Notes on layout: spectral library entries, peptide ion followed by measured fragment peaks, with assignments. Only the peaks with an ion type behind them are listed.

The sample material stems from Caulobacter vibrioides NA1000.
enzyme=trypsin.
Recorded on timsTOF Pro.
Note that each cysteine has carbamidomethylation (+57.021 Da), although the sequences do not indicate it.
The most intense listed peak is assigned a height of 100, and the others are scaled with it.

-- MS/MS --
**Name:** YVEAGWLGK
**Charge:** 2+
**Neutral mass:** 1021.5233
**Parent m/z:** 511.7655
# mz | RA | ion
204.133 | 2 | y2
235.142 | 16 | a2
244.105 | 2 | internal GW
263.135 | 7 | b2
315.145 | 1 | internal AGW
317.219 | 3 | y3
364.184 | 2 | a3
392.179 | 5 | b3
444.186 | 3 | internal EAGW
445.215 | 1 | b4-H2O
502.227 | 2 | b5-H2O
503.302 | 7 | y4
520.239 | 1 | b5
560.322 | 15 | y5
631.355 | 32 | y6
742.391 | 18 | y7-H2O
760.397 | 100 | y7
859.465 | 21 | y8
Confidence: 99%